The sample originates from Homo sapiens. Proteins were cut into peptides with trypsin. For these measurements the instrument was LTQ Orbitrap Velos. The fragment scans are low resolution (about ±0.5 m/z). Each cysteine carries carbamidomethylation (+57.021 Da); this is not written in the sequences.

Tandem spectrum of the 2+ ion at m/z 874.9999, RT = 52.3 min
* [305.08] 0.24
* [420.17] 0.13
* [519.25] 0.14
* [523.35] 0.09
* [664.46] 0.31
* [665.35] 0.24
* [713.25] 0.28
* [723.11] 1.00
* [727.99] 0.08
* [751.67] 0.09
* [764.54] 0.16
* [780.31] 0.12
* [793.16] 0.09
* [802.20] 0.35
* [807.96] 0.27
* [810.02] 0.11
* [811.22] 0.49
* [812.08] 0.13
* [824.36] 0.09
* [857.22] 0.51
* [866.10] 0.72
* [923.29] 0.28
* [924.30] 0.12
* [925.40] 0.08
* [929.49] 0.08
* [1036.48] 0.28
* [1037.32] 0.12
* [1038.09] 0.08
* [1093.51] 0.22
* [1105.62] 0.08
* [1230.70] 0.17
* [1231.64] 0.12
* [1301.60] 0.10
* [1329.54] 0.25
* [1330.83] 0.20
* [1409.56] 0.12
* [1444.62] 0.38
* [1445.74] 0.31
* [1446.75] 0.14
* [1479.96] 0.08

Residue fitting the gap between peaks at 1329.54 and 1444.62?
Spacing 115.08 -> aspartate (D), residue mass 115.03.

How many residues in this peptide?
Residues: 16.

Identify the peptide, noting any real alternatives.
{"LRAPIICVLGHVDTGK": "99%"}

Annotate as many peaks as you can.
y3	305.08
y5	519.25
y7	713.25
b6	664.46
b7	824.36
b8	923.29
b9	1036.48
b10	1093.51
b11	1230.70
b12	1329.54
b13	1444.62
b13 2+	723.11
b15 2+	802.20
a5	523.35
a12	1301.60
y4 or b4-H2O	420.17
precursor-H2O 2+	866.10
b8 isotope	924.30
b9 isotope	1037.32
b11 isotope	1231.64
b13 isotope	1445.74

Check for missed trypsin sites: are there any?
1 in total, after R2.

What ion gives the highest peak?
The ion b13 2+ accounts for m/z 723.11: the first 13 residues (LRAPIICVLGHVD), charge 2+.

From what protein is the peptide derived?
Eukaryotic translation initiation factor 5B (EIF5B, O60841), residues 629 to 644.